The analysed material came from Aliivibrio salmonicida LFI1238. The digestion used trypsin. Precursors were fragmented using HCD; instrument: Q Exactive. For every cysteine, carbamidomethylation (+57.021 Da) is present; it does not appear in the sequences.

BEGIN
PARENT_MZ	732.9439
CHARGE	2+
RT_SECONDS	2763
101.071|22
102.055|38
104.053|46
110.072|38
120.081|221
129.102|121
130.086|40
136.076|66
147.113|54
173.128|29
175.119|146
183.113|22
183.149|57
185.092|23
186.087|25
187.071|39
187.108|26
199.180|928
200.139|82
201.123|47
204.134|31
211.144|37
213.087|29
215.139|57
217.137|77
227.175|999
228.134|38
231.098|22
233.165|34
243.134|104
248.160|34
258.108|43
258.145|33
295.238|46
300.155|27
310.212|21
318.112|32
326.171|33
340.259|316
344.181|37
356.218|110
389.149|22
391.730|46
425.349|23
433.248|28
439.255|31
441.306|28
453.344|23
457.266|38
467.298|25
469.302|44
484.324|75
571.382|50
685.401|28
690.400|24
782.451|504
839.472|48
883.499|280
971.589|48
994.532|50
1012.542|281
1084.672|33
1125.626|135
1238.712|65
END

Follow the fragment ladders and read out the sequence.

Since the precursor at m/z 732.9439 has charge 2+, its neutral mass is 1463.873 Da.

y-ion series, C-terminus onward, starting at 19.018 (water plus a proton):
y1 175.119: +156.101 = R
y? 484.324: +309.205 = unidentified residues
y? 685.401: +201.077 = maybe N + S; order not shown
y? 782.451: +97.050 = P
y? 883.499: +101.048 = T
y? 1012.542: +129.043 = E
y? 1125.626: +113.084 = L/I
y? 1238.712: +113.086 = L/I
From the last y ion to the whole peptide (MH+): 226.17 = possibly L/I + L/I

b ions in order from the N-terminus, measured from a proton (1.007):
b2 227.175: +226.168 = possibly L/I + L/I
b3 340.259: +113.084 = L/I
b4 453.344: +113.085 = L/I

Combined: [226.168]LLETP[201.077][309.205]R. These steps give only the mass of each gap. Mass does not tell L from I, so L stands for either.

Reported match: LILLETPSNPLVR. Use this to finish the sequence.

Gap 226.168 -> LI (226.168)
Gap 201.077 -> SN (201.075)
Gap 309.205 -> PLV (309.205)
The peptide's calculated mass is 1463.871 Da.

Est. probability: 99%
Peak annotations: 175.12 y1, 484.32 y4, 685.40 y6, 782.45 y7, 391.73 y7^2, 883.50 y8, 1012.54 y9, 1125.63 y10, 1238.71 y11, 227.18 b2, 340.26 b3, 453.34 b4, 467.30 y4-17, 433.25 y8-18^2, 994.53 y9-18, 199.18 a2, 425.35 a4, 183.15 int PL-28, 185.09 int PS, 211.14 int PL, 213.09 int ET-18, 215.14 int LE-28, 231.10 int ET, 243.13 int LE, 310.21 int PLV, 326.17 int LET-18, 344.18 int LET, 356.22 int LLE, 457.27 int LLET, 469.30 int ILLE, 102.06 imm(E)